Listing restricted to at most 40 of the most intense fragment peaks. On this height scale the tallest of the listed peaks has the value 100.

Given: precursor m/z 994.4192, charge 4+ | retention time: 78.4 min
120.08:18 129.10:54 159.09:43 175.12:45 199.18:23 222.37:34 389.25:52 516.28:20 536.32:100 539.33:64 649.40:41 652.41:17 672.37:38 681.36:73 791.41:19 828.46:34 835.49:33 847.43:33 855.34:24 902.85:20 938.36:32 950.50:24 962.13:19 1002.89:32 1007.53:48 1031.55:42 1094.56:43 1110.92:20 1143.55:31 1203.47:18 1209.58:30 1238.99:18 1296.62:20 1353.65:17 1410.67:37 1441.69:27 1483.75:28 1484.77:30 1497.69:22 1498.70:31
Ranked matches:
* WKAEQSHDDSSSEDSDAETDGQASGGSDSGDWIFTIR at M+1 [strong]
Modifications: none; Elemental formula: C163H237N47O70; Calculated mass: 3972.6430 Da; Cleavages seen: 18 of 36; Species: Homo sapiens
Labelled peaks:
mz,ion
536.32,y4
389.25,y3
1007.53,y8
175.12,y1
1094.56,y9
159.09,W immonium
649.40,y5
1410.67,y13
835.49,y6
1002.89,b18++
938.36,b17++
1498.70,y14 isotope
1209.58,y10
950.50,y7
855.34,b24+++
1497.69,y14
1110.92,b20++
902.85,b16++
1296.62,y11
1203.47,b22++
1238.99,b23++
120.08,F immonium
1353.65,y12

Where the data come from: Source organism: Homo sapiens. The sample: material: bladder tissue; method: LC-MS/MS, Q Exactive HF. Protein cleavage by trypsin. How were the ions fragmented? By HCD.